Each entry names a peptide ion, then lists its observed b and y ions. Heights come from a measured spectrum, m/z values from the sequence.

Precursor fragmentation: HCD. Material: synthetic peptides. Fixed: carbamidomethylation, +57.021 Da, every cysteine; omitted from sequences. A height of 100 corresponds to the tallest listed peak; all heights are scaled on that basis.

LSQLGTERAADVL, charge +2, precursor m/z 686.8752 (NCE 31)
132.10 8 y1
201.12 13 b2
231.17 13 y2
329.18 38 b3
442.27 12 b4
514.28 2 b10++
571.79 20 b11++
586.82 5 y11++
600.34 5 b6
621.33 5 b12++
630.33 2 y12++
644.37 6 y6
773.42 10 y7
874.46 14 y8
885.48 5 b8
931.48 100 y9
956.52 2 b9
1027.55 12 b10
1044.57 45 y10
1142.58 30 b11
1172.63 9 y11
1241.65 7 b12
1259.66 8 y12

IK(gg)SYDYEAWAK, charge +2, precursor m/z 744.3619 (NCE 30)
147.11 14 y1
218.15 23 y2
356.23 19 b2
404.23 25 y3
443.26 8 b3
475.27 19 y4
507.23 2 b7++
604.31 8 y5
606.32 2 b4
687.82 34 y10++
721.35 4 b5
767.37 16 y6
882.40 16 y7
884.41 4 b6
1013.46 4 b7
1045.46 24 y8
1084.49 10 b8
1132.49 100 y9
1270.57 1 b9
1341.61 2 b10
1374.63 5 y10

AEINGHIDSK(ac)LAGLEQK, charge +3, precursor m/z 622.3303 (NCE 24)
147.11 5 y1
201.09 27 b2
275.17 4 y2
314.17 2 b3
323.18 6 y6++
379.72 6 y7++
404.21 4 y3
428.21 1 b4
508.29 2 y9++
517.30 5 y4
554.28 28 b10++
574.32 46 y5
610.82 14 b11++
622.35 63 y11++
645.36 65 y6
674.85 2 b13++
719.39 9 y13++
758.44 35 y7
776.41 34 y14++
832.95 100 y15++
850.41 4 b8
897.47 6 y16++
928.55 1 y8
937.44 5 b9
1107.54 21 b10
1130.61 1 y10
1220.63 2 b11

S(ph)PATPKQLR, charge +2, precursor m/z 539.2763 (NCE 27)
175.12 5 y1
265.06 4 b2
272.68 1 y4++
288.20 2 y2
321.21 7 y5++
336.10 11 b3
371.73 43 y6++
407.25 23 y7++
416.26 3 y3
437.14 11 b4
455.78 100 y8++
641.41 64 y5
742.46 92 y6
813.49 7 y7
903.43 1 b8

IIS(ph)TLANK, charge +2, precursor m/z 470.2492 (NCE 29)
147.11 60 y1
227.18 33 b2
261.16 33 y2
332.19 40 y3
413.71 22 y7++
445.28 19 y4
546.32 31 y5
713.32 100 y6

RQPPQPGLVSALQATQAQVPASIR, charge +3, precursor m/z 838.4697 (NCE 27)
175.12 7 y1
272.17 1 y5++
285.17 16 b2
288.20 3 y2
375.24 4 y3
381.21 2 b7++
437.75 8 b8++
446.27 2 y4
487.28 9 b9++
530.80 6 b10++
535.80 2 y10++
543.32 100 y5
566.32 9 b11++
607.33 27 b5
622.86 12 b12++
635.35 1 y12++
642.39 22 y6
686.89 11 b13++
722.41 24 b14++
761.41 3 b7
770.45 31 y7
772.93 11 b15++
836.96 7 b16++
841.49 39 y8
872.48 16 b17++
874.49 9 b8
936.51 9 b18++
969.55 18 y9
973.56 11 b9
986.04 11 b19++
1060.59 4 b10
1070.60 22 y10
1115.12 1 y22++
1131.63 9 b11
1141.63 15 y11
1244.71 11 b12
1269.69 10 y12
1372.77 6 b13
1382.78 2 y13
1443.81 4 b14
1540.84 2 y15
1544.85 2 b15

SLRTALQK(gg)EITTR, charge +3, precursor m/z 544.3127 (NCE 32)
175.12 7 y1
201.12 3 b2
265.16 2 b5++
276.17 9 y2
321.70 4 b6++
357.22 7 b3
377.21 49 y3
385.73 4 b7++
431.24 14 y6++
490.30 76 y4
495.27 5 y7++
506.80 13 b8++
529.31 32 b5
551.81 2 y8++
571.32 6 b9++
619.34 100 y5
627.86 2 b10++
642.39 68 b6
715.91 11 y11++
770.45 68 b7
772.45 3 y12++
861.48 46 y6
989.54 7 y7
1012.59 2 b8
1141.63 3 b9

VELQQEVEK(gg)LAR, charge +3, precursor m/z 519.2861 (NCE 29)
175.12 35 y1
229.12 100 b2
246.16 40 y2
342.20 11 b3
359.24 24 y3
470.26 11 b4
543.80 18 y8++
598.32 16 b5
599.31 74 b9++
601.38 39 y4
607.83 18 y9++
655.85 20 b10++
664.37 80 y10++
727.36 16 b6
728.89 29 y11++
730.42 71 y5
829.49 35 y6
958.53 32 y7
1086.59 62 y8

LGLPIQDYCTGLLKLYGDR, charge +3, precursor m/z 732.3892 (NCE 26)
171.11 6 b2
175.12 4 y1
284.20 10 b3
381.25 4 b4
494.33 2 b5
510.23 2 y4
623.31 4 y5
648.34 4 y11++
729.87 6 y12++
751.41 2 y6
787.39 17 y13++
851.42 38 y14++
907.96 12 y15++
956.49 100 y16++
1041.54 6 y18++

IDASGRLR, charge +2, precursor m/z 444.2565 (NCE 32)
175.12 9 y1
229.12 11 b2
251.17 1 y4++
288.20 2 y2
294.68 2 y5++
300.16 2 b3
330.20 100 y6++
387.71 11 y7++
501.33 1 y4
588.36 4 y5
600.31 4 b6
659.39 7 y6
713.39 2 b7
774.42 9 y7